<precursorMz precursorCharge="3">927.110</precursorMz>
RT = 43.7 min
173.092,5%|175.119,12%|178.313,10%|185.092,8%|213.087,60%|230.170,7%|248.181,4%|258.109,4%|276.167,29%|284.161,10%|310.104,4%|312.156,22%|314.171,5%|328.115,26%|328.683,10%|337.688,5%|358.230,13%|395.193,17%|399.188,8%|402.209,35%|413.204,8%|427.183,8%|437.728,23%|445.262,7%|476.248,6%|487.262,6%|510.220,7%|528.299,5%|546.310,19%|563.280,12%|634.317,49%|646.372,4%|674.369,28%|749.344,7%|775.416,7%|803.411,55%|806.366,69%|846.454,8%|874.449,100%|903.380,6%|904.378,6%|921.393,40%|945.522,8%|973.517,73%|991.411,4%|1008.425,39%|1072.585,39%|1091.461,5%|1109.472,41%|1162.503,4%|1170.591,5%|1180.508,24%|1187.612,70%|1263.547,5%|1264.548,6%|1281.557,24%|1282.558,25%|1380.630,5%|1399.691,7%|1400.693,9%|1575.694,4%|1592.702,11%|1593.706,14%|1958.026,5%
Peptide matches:
1) [+229.1629]-QSTQEAVVDPDVTATSN[+0.9840]GDASAETR, 99%
PTMs: a TMT 6/10/11-plex tag on the N-terminus and deamidation on N17
Chemical formula: C109[13C]4H184N31[15N]O49
Monoisotopic mass: 2778.2994 Da
Intensity explained: 88%
Cleavages seen: 22 of 24
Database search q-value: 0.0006
Neutral mass: 2778.308 Da
Residues the ladder does not order: P10-D11, A22-E23
Peak labels: [(173.092, "internal TA"), (175.119, "y1"), (185.092, "internal DP-CO"), (213.087, "internal DP"), (230.170, "whole tag"), (258.109, "internal QE"), (276.167, "y2"), (312.156, "internal VDP"), (314.171, "internal VVD"), (328.115, "internal DPD"), (358.230, "b1"), (413.204, "internal PDVT"), (427.183, "internal VDPD"), (445.262, "b2"), (476.248, "y4"), (528.299, "b3-H2O"), (546.310, "b3"), (563.280, "y5"), (634.317, "y6"), (646.372, "a4"), (674.369, "b4"), (749.344, "y7"), (775.416, "a5"), (803.411, "b5"), (806.366, "y8"), (846.454, "a6"), (874.449, "b6"), (903.380, "y9-H2O"), (904.378, "y9-H2O iso1"), (921.393, "y9"), (945.522, "a7"), (973.517, "b7"), (1008.425, "y10"), (1072.585, "b8"), (1091.461, "y11-H2O"), (1109.472, "y11"), (1162.503, "y12-H2O"), (1170.591, "b9-NH3"), (1180.508, "y12"), (1187.612, "b9"), (1263.547, "y13-H2O"), (1264.548, "y13-H2O iso1"), (1281.557, "y13"), (1282.558, "y13 iso1"), (1380.630, "y14"), (1399.691, "b11"), (1400.693, "b11 iso1"), (1575.694, "y16-NH3"), (1592.702, "y16"), (1593.706, "y16 iso1")]

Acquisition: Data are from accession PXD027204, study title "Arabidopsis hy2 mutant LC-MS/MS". Sample: Arabidopsis thaliana. The sample: strain: Col-4; material: seedlings; genotype: wild type; medium: half-strength Murashige and Skoog, 1% sucrose, agar; fraction: 5. The digesting enzyme was trypsin. How were the spectra acquired? On Orbitrap Fusion Lumos, using HCD.